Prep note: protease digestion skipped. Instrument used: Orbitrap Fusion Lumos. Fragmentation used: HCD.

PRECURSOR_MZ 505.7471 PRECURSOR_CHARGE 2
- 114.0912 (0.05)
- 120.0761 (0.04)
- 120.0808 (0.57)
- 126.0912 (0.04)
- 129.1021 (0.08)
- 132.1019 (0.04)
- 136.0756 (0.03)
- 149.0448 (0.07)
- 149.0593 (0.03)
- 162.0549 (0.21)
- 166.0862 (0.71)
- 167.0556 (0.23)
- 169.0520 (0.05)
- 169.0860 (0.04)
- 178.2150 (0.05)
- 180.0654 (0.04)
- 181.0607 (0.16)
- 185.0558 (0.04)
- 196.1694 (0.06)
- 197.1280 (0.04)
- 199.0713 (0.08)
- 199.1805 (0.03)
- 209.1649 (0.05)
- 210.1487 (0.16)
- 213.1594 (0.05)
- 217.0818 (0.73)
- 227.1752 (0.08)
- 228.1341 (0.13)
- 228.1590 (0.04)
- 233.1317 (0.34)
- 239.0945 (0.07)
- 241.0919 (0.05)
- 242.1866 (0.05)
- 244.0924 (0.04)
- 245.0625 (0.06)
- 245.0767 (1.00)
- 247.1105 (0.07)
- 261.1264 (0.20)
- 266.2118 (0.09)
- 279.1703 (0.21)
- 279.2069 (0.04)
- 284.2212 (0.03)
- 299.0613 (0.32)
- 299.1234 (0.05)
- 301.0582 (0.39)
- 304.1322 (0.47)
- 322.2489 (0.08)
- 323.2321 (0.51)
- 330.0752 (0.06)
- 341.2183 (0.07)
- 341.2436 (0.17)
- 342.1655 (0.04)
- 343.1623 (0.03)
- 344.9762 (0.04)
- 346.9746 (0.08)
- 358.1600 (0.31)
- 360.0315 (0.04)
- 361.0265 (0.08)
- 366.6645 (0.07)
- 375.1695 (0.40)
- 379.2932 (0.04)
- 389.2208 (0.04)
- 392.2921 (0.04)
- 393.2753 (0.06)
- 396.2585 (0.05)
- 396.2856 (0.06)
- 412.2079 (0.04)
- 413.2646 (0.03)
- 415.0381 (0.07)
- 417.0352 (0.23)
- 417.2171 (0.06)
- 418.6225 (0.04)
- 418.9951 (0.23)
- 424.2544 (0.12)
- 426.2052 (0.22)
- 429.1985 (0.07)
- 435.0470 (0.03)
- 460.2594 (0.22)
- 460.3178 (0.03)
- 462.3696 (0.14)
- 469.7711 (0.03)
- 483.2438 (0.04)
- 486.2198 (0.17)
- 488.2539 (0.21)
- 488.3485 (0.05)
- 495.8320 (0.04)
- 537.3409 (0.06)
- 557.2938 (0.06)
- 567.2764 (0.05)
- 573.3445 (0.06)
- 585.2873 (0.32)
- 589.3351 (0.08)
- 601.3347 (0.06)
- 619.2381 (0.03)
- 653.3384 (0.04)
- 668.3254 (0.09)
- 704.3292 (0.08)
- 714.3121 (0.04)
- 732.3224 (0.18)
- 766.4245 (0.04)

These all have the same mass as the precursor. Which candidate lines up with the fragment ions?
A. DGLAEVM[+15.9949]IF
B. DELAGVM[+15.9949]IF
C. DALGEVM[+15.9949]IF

Option: B; peptide: DELAGVM[+15.9949]IF.

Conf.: almost certain, 99%
Fragment assignments: {"120.0808": "imm F", "166.0862": "y1", "217.0818": "a2", "228.1341": "int AGV", "245.0767": "b2", "279.1703": "y2", "304.1322": "int GVM[+15.9949]", "341.2183": "int LAGV", "358.1600": "b3", "375.1695": "int AGVM[+15.9949]", "417.2171": "int GVM[+15.9949]I", "426.2052": "y3", "429.1985": "b4", "486.2198": "b5", "557.2938": "a6", "567.2764": "b6-H2O", "585.2873": "b6", "589.3351": "y6-CH4SO", "653.3384": "y6", "668.3254": "b7-CH4SO", "704.3292": "a7", "714.3121": "b7-H2O", "732.3224": "b7"}